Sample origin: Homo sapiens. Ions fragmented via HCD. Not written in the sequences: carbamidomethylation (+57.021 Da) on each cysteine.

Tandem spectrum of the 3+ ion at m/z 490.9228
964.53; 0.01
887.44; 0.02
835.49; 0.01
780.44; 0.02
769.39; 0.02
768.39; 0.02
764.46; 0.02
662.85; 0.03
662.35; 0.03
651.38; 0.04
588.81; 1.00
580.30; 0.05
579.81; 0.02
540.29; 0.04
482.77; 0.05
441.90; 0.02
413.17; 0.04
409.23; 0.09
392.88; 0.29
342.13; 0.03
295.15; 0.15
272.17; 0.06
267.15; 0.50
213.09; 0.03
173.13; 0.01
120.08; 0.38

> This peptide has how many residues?
12 residues.

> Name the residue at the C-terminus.
R, that is, arginine.

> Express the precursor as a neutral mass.
By the relation M = (m/z − 1.00728) × 3, M is 1469.747 Da.

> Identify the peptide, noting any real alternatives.
FFPDEAINKHPR (prob. 0.99)

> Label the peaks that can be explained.
272.17 y2+ +PR | 409.23 y3+ +H | 651.38 y5+ +NK | 764.46 y6+ +I | 835.49 y7+ +A | 964.53 y8+ +E | 482.77 y8++ | 540.29 y9++ +D | 588.81 y10++ +P | 392.88 y10+++ | 662.35 y11++ +F | 441.90 y11+++ | 295.15 b2+ +FF | 579.81 y10-H2O++ | 580.30 y10-NH3++ | 267.15 a2+ | 213.09 int PD | 342.13 int PDE | 413.17 int PDEA | 120.08 imm. F | 662.85 y11++ 13C